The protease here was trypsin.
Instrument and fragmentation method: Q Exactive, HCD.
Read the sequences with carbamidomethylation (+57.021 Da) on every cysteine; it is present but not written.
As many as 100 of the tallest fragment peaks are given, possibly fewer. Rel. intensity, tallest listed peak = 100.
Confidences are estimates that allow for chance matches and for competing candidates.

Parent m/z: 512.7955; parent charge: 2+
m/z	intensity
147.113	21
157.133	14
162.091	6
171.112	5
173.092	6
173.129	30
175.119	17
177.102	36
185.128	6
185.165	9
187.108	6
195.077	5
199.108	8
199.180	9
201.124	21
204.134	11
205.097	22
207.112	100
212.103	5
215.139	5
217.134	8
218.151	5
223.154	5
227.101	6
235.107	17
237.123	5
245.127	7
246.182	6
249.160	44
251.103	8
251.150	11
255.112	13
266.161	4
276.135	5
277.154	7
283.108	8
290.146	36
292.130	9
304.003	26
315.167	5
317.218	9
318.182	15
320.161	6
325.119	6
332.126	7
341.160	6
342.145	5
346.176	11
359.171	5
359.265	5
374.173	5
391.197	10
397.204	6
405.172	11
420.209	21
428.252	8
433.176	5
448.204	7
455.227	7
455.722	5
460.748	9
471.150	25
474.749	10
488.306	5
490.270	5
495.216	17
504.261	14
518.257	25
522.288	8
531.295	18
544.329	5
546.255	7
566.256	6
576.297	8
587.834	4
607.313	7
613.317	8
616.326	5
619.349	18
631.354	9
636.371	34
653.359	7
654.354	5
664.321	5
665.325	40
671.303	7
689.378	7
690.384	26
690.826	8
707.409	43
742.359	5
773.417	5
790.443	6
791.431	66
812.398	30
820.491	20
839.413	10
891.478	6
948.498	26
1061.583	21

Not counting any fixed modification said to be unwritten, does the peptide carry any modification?
No modification to report.

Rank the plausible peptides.
1. GFLAGYVVAK - very strong

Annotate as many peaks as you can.
147.113 [y1], 218.151 [y2], 317.218 [y3], 636.371 [y6], 707.409 [y7], 820.491 [y8], 205.097 [b2], 318.182 [b3], 201.124 [y2-NH3], 619.349 [y6-NH3], 690.384 [y7-NH3], 177.102 [a2], 292.130 [int. AGY], 320.161 [int. GYV], 391.197 [int. AGYV]
Probable second peptide in the scan: NPFFLDDR (2+), giving 175.119 [y1], 212.103 [b2], 290.146 [y2], 359.171 [b3], 405.172 [y3], 518.257 [y4], 665.325 [y5], 812.398 [y6]